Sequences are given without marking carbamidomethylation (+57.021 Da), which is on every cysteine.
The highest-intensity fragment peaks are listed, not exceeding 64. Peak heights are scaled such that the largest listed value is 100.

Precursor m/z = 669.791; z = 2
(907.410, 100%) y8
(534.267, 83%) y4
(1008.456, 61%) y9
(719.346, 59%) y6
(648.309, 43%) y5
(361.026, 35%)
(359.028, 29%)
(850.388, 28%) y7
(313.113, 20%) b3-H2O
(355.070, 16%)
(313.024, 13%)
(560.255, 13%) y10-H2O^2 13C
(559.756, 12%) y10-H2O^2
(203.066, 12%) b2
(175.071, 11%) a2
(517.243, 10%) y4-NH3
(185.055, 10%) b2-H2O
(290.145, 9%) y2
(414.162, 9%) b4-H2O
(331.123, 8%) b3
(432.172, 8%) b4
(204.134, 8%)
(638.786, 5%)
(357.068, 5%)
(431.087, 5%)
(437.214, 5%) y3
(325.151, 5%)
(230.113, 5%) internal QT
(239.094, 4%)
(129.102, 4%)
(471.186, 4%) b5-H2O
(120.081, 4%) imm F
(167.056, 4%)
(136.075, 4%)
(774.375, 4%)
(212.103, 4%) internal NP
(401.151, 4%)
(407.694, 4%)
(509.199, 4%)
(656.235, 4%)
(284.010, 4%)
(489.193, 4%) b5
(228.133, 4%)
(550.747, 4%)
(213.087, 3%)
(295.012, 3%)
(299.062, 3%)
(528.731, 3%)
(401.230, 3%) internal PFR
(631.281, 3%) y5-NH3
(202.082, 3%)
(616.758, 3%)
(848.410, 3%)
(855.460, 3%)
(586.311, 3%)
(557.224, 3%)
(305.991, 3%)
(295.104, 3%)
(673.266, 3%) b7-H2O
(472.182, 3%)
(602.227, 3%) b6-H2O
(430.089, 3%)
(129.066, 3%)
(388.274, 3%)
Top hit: DSQTGMANPFRD - 99%
Monoisotopic mass: 1337.5670 Da
Intensity explained: 71%
Cleavages seen: 9 of 11
Residues the ladder does not order: D1-S2, R11-D12

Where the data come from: Biological source: Homo sapiens. MS2 fragmentation method: HCD.